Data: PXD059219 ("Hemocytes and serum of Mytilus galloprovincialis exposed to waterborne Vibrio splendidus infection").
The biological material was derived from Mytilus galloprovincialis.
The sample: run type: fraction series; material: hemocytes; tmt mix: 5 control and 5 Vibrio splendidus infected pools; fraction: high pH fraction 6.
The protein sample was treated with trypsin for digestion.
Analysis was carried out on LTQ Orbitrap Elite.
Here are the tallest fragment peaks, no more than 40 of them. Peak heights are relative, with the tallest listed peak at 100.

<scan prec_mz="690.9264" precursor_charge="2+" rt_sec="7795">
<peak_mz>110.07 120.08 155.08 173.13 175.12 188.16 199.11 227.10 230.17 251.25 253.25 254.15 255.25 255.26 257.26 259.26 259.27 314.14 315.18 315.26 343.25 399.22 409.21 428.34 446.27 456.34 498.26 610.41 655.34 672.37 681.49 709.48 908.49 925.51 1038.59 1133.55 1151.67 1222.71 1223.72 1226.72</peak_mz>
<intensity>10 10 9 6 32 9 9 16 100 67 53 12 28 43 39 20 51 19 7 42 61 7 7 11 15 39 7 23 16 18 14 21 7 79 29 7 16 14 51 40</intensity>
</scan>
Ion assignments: 175.12 -> y1, 230.17 -> cleaved tag, 254.15 -> int. PGV, 314.14 -> int. PES, 315.26 -> a1, 343.25 -> b1, 428.34 -> a2, 446.27 -> y4, 456.34 -> b2, 498.26 -> int. PESIA, 610.41 -> b4, 655.34 -> y6-NH3, 672.37 -> y6, 681.49 -> a5, 709.48 -> b5, 908.49 -> y9-NH3, 925.51 -> y9, 1038.59 -> y10
Top candidate: (+229.16)-LLPGVPESIAR, 0.99
Mods: a TMT 6/10/11-plex tag on the N-terminus | Precursor mass error: +3.1 ppm | Cleavages seen: 6 of 10 | Protein's organism: Mytilus galloprovincialis | Precursor neutral mass: 1379.838 Da